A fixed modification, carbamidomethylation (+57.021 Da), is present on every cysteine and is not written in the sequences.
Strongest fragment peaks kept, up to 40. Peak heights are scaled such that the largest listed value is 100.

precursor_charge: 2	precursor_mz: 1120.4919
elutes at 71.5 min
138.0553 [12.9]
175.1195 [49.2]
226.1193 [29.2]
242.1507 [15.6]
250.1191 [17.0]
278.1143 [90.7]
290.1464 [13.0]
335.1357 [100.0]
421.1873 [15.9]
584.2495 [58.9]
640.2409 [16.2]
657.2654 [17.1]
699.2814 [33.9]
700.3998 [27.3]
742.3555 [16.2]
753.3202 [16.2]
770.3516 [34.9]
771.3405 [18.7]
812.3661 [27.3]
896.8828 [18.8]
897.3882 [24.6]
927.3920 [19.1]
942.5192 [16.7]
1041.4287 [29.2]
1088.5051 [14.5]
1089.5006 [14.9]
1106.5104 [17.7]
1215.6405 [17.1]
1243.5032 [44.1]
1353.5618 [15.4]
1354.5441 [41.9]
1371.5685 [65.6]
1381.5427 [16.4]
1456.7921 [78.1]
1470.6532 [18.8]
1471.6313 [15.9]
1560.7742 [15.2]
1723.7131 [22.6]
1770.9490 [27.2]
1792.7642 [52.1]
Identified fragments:
ion	m/z
y1+	175.1195
internal PQ	226.1193
a2+	250.1191
b2+	278.1143
y2+	290.1464
b3+	335.1357
y3+	421.1873
y4+	584.2495
y5+	699.2814
a7+	742.3555
b7-NH3+	753.3202
b7+	770.3516
y6+	812.3661
y14++	896.8828
y14++ isotope	897.3882
y7+	927.3920
y8+	1041.4287
y9+	1243.5032
y10-H2O+	1353.5618
y10-NH3+	1354.5441
y10+	1371.5685
y11+	1470.6532
y14+	1792.7642
Peptide: NYGIPQD[-18.0106]VQW[+15.9949]NDIDYMDR, low, 40%; alternatively something else, low, 60%
Measured neutral mass: 2238.969 Da

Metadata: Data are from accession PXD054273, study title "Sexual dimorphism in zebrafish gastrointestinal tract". The specimen is from Danio rerio. Recorded for this sample: material: gastrointestinal tract. The proteins were cleaved with trypsin. Acquired on Q Exactive HF with HCD.